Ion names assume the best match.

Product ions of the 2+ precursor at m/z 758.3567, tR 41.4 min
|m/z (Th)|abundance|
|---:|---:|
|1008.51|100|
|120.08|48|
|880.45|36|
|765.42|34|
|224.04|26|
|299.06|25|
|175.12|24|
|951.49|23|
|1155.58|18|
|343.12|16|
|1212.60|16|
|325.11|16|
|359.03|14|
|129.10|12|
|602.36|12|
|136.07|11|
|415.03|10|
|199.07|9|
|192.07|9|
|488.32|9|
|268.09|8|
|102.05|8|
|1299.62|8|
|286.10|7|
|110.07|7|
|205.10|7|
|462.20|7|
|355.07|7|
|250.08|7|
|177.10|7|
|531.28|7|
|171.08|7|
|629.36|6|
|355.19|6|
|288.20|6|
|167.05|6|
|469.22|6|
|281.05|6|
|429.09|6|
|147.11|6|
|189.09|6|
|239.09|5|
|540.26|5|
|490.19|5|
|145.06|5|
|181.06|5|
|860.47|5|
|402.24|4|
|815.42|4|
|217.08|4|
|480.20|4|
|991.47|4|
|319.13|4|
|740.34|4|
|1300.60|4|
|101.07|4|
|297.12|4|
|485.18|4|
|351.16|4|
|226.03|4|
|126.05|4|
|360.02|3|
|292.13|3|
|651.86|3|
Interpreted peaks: 175.12 y1+ +R, 288.20 y2+ +I, 488.32 y4+ +SL, 602.36 y5+ +N, 765.42 y6+ +Y, 880.45 y7+ +D, 951.49 y8+ +A, 1008.51 y9+ +G, 1155.58 y10+ +F, 1212.60 y11+ +G, 1299.62 y12+ +S, 217.08 b2+ +ES, 199.07 b2-H2O+, 286.10 b3-H2O+, 343.12 b4-H2O+, 102.05 a1+, 189.09 a2+, 145.06 internal SG, 177.10 internal GF-CO, 205.10 internal GF, 292.13 internal SGF, 120.08 imm. F, 136.07 imm. Y
Suggested sequence: ESSGFGADYNSLIR [almost certain]
Modifications: none | Molecular formula: C65H98N18O24 | Theoretical neutral mass: 1514.7001 Da | Mass error: -0.8 ppm | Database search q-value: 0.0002 | Precursor neutral mass: 1514.699 Da

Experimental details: The enzyme used for digestion was trypsin. Mass spectrometer used: Q Exactive HF.